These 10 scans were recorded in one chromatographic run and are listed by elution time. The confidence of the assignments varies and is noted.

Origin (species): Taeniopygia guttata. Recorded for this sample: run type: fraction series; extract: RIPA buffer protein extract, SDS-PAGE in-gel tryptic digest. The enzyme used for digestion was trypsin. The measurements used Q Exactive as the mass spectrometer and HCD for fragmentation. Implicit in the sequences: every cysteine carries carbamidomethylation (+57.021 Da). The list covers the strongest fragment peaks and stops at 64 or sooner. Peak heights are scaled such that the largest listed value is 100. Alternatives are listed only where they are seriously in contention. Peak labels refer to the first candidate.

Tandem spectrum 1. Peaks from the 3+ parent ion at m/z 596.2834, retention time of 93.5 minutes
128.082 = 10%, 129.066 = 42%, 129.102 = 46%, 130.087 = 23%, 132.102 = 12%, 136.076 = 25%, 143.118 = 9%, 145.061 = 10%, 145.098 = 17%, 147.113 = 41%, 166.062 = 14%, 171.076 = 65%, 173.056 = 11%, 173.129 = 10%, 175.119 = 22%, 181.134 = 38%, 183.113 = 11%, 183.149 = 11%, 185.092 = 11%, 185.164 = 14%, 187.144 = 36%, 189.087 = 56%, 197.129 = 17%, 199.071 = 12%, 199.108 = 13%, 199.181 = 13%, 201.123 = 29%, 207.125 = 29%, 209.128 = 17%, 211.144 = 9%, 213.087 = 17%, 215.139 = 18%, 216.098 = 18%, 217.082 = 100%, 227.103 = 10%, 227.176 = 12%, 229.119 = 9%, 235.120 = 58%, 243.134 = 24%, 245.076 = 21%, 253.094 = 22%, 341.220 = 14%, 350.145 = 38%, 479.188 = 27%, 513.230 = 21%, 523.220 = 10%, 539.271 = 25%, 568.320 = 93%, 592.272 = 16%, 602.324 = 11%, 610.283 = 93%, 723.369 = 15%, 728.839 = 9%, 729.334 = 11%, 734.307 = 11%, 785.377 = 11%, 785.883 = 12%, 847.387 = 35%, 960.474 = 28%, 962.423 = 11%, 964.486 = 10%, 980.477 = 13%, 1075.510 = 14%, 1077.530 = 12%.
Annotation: 132.102 -> y1; 189.087 -> a2; 199.071 -> b2-H2O; 217.082 -> b2; 243.134 -> y2-H2O; 350.145 -> PHD internal; 479.188 -> PHDE internal; 513.230 -> y4; 592.272 -> y5-H2O; 610.283 -> y5; 723.369 -> y6; 728.839 -> y12 2+; 729.334 -> y12 2+ 13C; 785.377 -> y13 2+; 785.883 -> y13 2+ 13C
Top candidate: TDLCDHALHIPHDEL selected as M+1, 0.90

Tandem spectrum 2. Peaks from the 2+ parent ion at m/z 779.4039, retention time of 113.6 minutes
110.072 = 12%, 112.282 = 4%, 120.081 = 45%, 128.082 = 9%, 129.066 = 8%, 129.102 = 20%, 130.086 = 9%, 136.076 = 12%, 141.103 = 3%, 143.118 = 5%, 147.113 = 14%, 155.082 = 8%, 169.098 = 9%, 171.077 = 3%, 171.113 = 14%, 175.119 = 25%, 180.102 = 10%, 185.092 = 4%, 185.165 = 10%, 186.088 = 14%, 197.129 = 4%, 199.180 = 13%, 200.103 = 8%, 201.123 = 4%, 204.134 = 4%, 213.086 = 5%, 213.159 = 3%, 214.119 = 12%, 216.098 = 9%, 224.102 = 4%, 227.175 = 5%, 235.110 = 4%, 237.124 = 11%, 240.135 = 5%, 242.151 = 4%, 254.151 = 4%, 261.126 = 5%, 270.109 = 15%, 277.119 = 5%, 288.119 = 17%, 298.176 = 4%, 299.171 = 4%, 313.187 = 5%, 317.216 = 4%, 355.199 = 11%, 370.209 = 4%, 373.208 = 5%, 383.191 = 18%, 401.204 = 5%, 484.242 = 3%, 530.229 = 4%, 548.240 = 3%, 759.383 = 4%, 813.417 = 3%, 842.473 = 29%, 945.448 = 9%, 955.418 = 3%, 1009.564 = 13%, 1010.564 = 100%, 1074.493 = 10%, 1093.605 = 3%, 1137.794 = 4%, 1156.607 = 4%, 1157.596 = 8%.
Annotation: 175.119 -> y1; 270.109 -> b3-H2O; 288.119 -> b3; 373.208 -> a4; 383.191 -> b4-H2O; 401.204 -> b4; 484.242 -> b5-CH4SO; 530.229 -> b5-H2O; 548.240 -> b5; 842.473 -> y8; 1010.564 -> y10; 1093.605 -> y11-CH4SO; 1157.596 -> y11
Top candidate: ESALM[Oxidation]PAPLGQ[Deamidated]ALSR, 0.70

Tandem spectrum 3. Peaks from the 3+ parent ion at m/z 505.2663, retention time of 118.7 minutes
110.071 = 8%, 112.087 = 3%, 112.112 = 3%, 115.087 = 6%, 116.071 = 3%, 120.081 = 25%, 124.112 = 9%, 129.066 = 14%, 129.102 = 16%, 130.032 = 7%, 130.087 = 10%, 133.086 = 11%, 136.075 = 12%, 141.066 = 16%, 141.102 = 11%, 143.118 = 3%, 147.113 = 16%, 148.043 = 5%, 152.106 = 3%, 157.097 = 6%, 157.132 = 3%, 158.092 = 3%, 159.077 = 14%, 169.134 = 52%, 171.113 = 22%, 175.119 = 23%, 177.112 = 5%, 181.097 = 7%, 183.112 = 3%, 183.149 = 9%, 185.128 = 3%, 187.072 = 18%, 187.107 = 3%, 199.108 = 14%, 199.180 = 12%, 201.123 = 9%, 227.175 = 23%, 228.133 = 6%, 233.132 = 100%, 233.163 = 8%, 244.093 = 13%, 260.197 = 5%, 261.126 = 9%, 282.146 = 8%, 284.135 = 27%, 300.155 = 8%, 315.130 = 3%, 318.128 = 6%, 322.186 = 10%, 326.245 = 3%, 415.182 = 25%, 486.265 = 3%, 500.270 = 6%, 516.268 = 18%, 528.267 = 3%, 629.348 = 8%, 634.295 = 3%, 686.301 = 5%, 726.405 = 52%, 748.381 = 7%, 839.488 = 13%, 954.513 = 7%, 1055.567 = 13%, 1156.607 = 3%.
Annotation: 110.071 -> imm H; 112.087 -> imm R-NH3; 120.081 -> imm F; 158.092 -> y1-NH3; 175.119 -> y1; 233.132 -> a2; 261.126 -> b2; 282.146 -> PTT-H2O internal; 300.155 -> PTT internal; 318.128 -> TTD internal; 322.186 -> y2; 415.182 -> PTTD internal; 516.268 -> y4; 528.267 -> PTTDL internal; 629.348 -> y5; 726.405 -> y6; 839.488 -> y7; 954.513 -> y8; 1055.567 -> y9; 1156.607 -> y10
Top candidate: M[Oxidation]IPTTDLPLGHFR, 0.99

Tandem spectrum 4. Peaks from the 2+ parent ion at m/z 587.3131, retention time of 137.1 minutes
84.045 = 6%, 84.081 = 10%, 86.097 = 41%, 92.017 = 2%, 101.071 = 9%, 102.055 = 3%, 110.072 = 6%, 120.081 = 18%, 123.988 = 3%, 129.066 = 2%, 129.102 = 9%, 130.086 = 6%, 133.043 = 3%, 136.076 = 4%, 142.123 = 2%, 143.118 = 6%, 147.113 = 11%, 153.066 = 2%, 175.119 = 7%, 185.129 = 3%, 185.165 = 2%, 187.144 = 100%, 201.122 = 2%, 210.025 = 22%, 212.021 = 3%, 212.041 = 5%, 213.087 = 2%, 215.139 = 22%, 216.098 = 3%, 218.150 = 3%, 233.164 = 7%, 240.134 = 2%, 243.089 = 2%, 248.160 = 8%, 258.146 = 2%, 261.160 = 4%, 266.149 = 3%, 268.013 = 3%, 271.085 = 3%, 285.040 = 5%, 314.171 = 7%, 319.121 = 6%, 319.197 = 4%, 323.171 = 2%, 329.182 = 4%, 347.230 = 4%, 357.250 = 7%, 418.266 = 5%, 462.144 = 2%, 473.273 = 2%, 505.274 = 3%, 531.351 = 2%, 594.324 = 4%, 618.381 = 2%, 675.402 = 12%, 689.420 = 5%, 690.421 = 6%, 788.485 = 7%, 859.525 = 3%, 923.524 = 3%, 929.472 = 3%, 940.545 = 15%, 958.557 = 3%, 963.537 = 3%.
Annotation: none
Top candidate: unassigned

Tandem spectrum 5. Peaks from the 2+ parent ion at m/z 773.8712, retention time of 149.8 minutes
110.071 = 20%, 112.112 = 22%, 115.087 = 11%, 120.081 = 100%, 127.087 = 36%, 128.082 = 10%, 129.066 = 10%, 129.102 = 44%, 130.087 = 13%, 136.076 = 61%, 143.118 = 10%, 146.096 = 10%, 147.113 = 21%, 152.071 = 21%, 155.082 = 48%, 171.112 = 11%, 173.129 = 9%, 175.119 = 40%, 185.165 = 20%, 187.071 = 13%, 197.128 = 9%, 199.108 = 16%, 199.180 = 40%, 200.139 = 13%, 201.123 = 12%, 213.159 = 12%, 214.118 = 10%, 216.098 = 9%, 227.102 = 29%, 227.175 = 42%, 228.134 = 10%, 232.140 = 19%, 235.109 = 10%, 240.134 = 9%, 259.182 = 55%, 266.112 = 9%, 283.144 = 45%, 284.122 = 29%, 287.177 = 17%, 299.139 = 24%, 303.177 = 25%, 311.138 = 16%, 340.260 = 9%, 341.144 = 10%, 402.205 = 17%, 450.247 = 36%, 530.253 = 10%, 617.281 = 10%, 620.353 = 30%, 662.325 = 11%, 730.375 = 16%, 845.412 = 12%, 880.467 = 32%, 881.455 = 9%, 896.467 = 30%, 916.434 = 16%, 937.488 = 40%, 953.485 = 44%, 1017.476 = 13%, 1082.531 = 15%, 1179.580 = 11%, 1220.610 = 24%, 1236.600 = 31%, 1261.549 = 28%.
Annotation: 120.081 -> imm F; 136.076 -> imm Y; 175.119 -> y1; 232.140 -> y2; 266.112 -> GPE-H2O internal; 283.144 -> a2; 284.122 -> GPE internal; 303.177 -> y3; 311.138 -> b2; 341.144 -> GPEG internal; 450.247 -> y4; 620.353 -> y6; 896.467 -> y8; 953.485 -> y9; 1082.531 -> y10; 1179.580 -> y11; 1236.600 -> y12
Top candidate: FYGPEGP[Oxidation]YGIFAGR, 0.65

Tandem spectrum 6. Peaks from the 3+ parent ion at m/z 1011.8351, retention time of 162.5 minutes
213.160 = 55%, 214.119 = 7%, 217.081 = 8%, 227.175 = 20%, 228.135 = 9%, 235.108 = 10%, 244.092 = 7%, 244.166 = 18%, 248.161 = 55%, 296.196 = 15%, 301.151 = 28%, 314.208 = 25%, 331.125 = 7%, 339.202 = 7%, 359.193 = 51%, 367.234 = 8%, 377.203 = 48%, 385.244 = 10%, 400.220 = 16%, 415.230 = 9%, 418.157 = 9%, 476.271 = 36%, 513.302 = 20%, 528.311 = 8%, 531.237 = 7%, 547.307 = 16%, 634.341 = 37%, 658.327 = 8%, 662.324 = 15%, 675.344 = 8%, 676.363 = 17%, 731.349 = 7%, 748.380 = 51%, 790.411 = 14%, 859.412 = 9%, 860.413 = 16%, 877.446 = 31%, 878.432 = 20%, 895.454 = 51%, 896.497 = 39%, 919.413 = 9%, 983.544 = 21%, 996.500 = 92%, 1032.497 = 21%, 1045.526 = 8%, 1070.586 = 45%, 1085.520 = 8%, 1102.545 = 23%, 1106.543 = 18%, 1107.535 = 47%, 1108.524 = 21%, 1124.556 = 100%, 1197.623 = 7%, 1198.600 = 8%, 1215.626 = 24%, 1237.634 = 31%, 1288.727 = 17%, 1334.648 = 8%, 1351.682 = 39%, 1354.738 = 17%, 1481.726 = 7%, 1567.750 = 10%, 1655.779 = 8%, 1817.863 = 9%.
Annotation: 213.160 -> b2; 217.081 -> SE internal; 228.135 -> NI internal; 244.092 -> EN internal; 248.161 -> y2; 296.196 -> b3-H2O; 301.151 -> TAQ internal; 314.208 -> b3; 331.125 -> SEN internal; 339.202 -> PAGL internal; 359.193 -> y3-H2O; 367.234 -> b4-H2O; 377.203 -> y3; 385.244 -> b4; 418.157 -> SSEN internal; 476.271 -> y4; 513.302 -> b5; 547.307 -> y5; 634.341 -> y6; 676.363 -> b6; 731.349 -> y7-NH3; 748.380 -> y7; 790.411 -> b7; 860.413 -> b8-NH3; 877.446 -> b8; 878.432 -> y8-NH3; 895.454 -> y8; 996.500 -> y9; 1045.526 -> b10; 1085.520 -> b11-NH3; 1102.545 -> b11; 1106.543 -> y10-H2O; 1107.535 -> y10-NH3; 1124.556 -> y10; 1197.623 -> b12-H2O; 1198.600 -> b12-NH3; 1215.626 -> b12; 1237.634 -> y11; 1334.648 -> y12-NH3; 1351.682 -> y12; 1567.750 -> y14; 1817.863 -> y16
Top candidate: VITAQYNSPAGLYSSENIQTFNSAVETK selected as M+1, 0.99

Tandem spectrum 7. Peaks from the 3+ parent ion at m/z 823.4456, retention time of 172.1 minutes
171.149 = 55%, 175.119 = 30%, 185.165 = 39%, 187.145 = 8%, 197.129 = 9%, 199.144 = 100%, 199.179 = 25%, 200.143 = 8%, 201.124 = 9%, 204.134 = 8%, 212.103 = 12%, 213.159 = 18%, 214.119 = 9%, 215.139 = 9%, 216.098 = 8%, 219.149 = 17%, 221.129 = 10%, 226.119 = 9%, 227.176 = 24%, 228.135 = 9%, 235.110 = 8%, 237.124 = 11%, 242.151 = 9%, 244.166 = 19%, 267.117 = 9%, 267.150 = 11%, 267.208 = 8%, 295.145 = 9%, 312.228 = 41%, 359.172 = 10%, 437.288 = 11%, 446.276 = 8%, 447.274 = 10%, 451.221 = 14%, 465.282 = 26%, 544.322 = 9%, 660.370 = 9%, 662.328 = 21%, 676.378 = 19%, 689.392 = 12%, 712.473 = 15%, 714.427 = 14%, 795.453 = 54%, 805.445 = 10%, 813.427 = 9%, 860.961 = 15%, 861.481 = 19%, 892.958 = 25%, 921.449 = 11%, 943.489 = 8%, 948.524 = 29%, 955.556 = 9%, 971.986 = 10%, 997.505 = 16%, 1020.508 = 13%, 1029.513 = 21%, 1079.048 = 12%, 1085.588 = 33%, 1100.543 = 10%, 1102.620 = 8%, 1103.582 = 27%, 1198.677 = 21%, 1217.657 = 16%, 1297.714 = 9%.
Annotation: 171.149 -> a2; 175.119 -> y1; 185.165 -> VI-CO internal; 199.144 -> b2; 213.159 -> VI internal; 214.119 -> NV internal; 228.135 -> VQ internal; 235.110 -> SF internal; 242.151 -> QL internal; 312.228 -> b3; 544.322 -> y4; 714.427 -> y6; 860.961 -> y15-CH4SO 2+; 861.481 -> y7; 892.958 -> y15 2+; 943.489 -> y16 2+; 948.524 -> y8; 971.986 -> y17 2+; 997.505 -> y18-CH4SO 2+; 1020.508 -> y18-H2O 2+; 1029.513 -> y18 2+; 1079.048 -> y19 2+; 1085.588 -> y9; 1198.677 -> y10; 1297.714 -> y11
Top candidate: VVIVN[Deamidated]GTPM[Oxidation]ENVLHSFAVQQLR, 0.80; alternatively VVIVNGTPM[Oxidation]ENVLHSFAVQQLR selected as M+1, 0.10
A deamidated peptide is hard to tell from a heavier isotope of the unmodified one.

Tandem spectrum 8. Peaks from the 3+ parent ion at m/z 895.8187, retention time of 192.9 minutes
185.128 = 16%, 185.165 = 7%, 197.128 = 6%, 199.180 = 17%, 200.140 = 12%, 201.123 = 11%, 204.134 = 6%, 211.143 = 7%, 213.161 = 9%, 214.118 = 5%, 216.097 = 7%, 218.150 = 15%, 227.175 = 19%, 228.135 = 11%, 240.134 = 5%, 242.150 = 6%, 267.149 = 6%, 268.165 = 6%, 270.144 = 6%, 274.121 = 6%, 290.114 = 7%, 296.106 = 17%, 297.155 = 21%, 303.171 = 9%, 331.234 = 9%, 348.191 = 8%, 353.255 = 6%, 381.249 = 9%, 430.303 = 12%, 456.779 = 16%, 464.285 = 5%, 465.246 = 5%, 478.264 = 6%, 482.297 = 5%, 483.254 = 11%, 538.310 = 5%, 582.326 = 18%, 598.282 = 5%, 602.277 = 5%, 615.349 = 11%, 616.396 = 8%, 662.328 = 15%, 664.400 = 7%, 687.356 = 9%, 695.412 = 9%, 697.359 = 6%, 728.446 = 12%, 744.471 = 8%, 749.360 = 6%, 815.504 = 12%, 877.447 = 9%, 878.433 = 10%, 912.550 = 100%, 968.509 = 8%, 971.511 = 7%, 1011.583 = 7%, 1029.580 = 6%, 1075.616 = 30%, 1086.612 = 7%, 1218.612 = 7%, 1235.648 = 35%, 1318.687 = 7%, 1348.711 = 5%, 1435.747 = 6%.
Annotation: 185.128 -> b2; 185.165 -> VI-CO internal; 200.140 -> y2-H2O; 201.123 -> y2-NH3; 211.143 -> PL internal; 213.161 -> VI internal; 216.097 -> QS internal; 218.150 -> y2; 268.165 -> PLG internal; 274.121 -> IC internal; 297.155 -> PAQ internal; 331.234 -> y3; 348.191 -> b3; 381.249 -> PLGL internal; 430.303 -> y4; 456.779 -> y9 2+; 482.297 -> PLGLT internal; 483.254 -> PAQSV internal; 538.310 -> y10 2+; 582.326 -> PAQSVV internal; 615.349 -> b6; 616.396 -> y6; 728.446 -> b7; 744.471 -> y7; 815.504 -> y8; 912.550 -> y9; 1011.583 -> b10-H2O; 1029.580 -> b10; 1075.616 -> y10; 1086.612 -> b11; 1218.612 -> y11-NH3; 1235.648 -> y11; 1318.687 -> b13-H2O; 1348.711 -> y12; 1435.747 -> y13
Top candidate: IAYPLGLTTVGYSICYPAQSVVIAK selected as M+1, 0.99

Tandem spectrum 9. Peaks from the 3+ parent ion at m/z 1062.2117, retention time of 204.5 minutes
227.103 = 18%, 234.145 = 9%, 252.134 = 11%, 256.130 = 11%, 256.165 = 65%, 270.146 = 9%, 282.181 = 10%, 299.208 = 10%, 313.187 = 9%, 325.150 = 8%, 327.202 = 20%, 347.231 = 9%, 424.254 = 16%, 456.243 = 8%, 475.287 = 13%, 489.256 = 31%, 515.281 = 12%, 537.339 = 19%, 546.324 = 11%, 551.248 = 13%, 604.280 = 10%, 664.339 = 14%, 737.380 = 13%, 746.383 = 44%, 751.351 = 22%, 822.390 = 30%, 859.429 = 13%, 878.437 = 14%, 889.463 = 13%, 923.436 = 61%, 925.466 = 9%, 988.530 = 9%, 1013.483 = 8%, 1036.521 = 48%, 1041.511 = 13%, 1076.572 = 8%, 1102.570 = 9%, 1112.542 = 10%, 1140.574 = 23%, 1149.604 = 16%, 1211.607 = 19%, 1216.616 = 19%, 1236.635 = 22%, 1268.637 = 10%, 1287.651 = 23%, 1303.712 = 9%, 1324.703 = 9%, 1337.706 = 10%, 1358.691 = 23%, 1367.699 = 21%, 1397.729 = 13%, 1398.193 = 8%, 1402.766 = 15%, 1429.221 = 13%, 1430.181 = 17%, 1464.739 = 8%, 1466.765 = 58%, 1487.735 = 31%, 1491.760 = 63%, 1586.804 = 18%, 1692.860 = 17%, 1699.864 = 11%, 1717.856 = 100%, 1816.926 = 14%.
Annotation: 227.103 -> PE internal; 256.130 -> PGT internal; 256.165 -> b3; 299.208 -> a4; 313.187 -> ALAG internal; 327.202 -> b4; 456.243 -> PGTSL internal; 489.256 -> y3; 604.280 -> y4; 737.380 -> y13-H2O 2+; 746.383 -> y13 2+; 751.351 -> y5; 822.390 -> y6; 859.429 -> y15 2+; 923.436 -> y7; 1036.521 -> y8; 1149.604 -> y9; 1236.635 -> y10; 1268.637 -> b13; 1367.699 -> b14; 1402.766 -> b15-CH4SO; 1429.221 -> y26 2+; 1464.739 -> y27 2+; 1466.765 -> b15; 1491.760 -> y13; 1692.860 -> b17; 1717.856 -> y15; 1816.926 -> y16
Top candidate: AALAGGTTM[Oxidation]IIDHVVPEPGTSLLTAFDQWR selected as M+1, 0.95

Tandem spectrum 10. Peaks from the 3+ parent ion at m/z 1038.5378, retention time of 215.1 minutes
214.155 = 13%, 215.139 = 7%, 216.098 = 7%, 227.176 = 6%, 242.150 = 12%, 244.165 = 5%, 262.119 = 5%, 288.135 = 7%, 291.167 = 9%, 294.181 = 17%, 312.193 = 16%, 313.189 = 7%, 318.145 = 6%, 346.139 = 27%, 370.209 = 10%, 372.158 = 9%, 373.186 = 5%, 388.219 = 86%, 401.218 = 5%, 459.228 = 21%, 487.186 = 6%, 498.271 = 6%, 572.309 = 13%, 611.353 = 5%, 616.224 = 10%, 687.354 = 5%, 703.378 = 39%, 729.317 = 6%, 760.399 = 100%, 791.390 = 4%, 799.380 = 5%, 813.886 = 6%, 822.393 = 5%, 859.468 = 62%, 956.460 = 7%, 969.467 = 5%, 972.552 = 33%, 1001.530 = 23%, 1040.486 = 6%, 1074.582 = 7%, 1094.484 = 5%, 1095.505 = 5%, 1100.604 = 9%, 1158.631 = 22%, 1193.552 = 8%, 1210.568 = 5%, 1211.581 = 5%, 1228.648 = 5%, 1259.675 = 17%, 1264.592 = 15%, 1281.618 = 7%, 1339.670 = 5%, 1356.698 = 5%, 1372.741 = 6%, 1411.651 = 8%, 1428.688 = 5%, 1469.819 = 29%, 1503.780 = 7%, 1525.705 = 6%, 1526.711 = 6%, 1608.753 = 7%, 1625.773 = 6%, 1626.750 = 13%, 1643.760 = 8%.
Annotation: 214.155 -> a2; 215.139 -> LT internal; 216.098 -> NT internal; 242.150 -> b2; 262.119 -> FN internal; 288.135 -> TW internal; 291.167 -> y3; 294.181 -> TPL-H2O internal; 312.193 -> TPL internal; 370.209 -> y4-H2O; 372.158 -> b3-NH3; 373.186 -> GPFA internal; 388.219 -> y4; 401.218 -> LTW internal; 487.186 -> b4-NH3; 498.271 -> PLTW internal; 611.353 -> PLTWL internal; 616.224 -> b5-NH3; 703.378 -> y7; 729.317 -> b6-NH3; 760.399 -> y8; 813.886 -> b14-NH3 2+; 822.393 -> b14 2+; 859.468 -> y9; 969.467 -> b17-NH3 2+; 972.552 -> y10; 1001.530 -> y19 2+; 1094.484 -> b9-NH3; 1158.631 -> y11; 1193.552 -> b10-NH3; 1210.568 -> b10; 1211.581 -> b10 13C; 1259.675 -> y12; 1264.592 -> b11-NH3; 1281.618 -> b11; 1411.651 -> b12-NH3; 1428.688 -> b12; 1469.819 -> y14; 1525.705 -> b13-NH3; 1526.711 -> b13-NH3 13C; 1625.773 -> b14-H2O; 1626.750 -> b14-NH3; 1643.760 -> b14
Top candidate: QLM[Oxidation]DELVEHVAFNTPLTWLVGPFAPSGK selected as M+1, 0.99